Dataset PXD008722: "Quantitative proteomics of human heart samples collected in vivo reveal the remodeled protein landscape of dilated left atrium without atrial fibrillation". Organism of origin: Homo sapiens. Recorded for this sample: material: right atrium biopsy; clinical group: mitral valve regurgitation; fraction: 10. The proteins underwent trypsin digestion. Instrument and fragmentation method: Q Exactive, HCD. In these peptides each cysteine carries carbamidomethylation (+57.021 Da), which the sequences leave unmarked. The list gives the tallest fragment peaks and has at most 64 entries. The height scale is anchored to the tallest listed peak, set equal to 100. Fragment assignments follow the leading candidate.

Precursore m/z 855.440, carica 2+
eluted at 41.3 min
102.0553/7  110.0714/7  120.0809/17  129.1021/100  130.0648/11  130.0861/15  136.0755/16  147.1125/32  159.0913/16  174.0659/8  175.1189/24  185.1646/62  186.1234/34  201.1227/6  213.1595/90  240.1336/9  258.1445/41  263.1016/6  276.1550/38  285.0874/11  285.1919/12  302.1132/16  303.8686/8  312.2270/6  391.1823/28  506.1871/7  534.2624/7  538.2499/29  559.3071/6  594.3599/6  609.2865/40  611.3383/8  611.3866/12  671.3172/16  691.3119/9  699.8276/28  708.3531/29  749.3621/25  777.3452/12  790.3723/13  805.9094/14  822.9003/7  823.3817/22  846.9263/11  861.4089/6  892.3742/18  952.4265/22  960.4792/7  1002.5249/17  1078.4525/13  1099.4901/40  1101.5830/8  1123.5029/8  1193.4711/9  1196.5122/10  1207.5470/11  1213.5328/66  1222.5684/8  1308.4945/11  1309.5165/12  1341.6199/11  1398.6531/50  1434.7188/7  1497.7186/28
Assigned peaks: 147.11 -> y1 +K, 276.16 -> y2 +E, 391.18 -> y3 +D, 538.25 -> y4 +F, 609.29 -> y5 +A, 708.35 -> y6 +V, 823.38 -> y7 +D, 952.43 -> y8 +E, 1099.49 -> y9 +F, 1213.53 -> y10 +N, 1341.62 -> y11 +K, 671.32 -> y11²⁺, 1398.65 -> y12 +G, 699.83 -> y12²⁺, 1497.72 -> y13 +V, 749.36 -> y13²⁺, 805.91 -> y14²⁺ +L, 213.16 -> b2 +VL, 312.23 -> b3 +V, 611.39 -> b6 +GKN, 1002.52 -> b9 +FED, 1101.58 -> b10 +V, 1434.72 -> b13 +AFD, 129.10 -> y1-H2O, 130.09 -> y1-NH3, 258.14 -> y2-H2O, 1196.51 -> y10-NH3, 691.31 -> y12-NH3²⁺, 594.36 -> b6-NH3, 185.16 -> a2, 846.93 -> parent-NH3²⁺, 186.12 -> int(GK), 263.10 -> int(FD), 285.19 -> int(VGK), 506.19 -> int(NFED), 102.06 -> imm E, 120.08 -> imm F
Best hit: VLVGKNFEDVAFDEK
P(correct): 99%
Mods: none | Theoretical neutral mass: 1708.8672 Da | Matched intensity: 77% | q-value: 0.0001 | From protein: Protein disulfide-isomerase (P4HB, P07237) | Protein's organism: Homo sapiens | Stretches of unproven order: none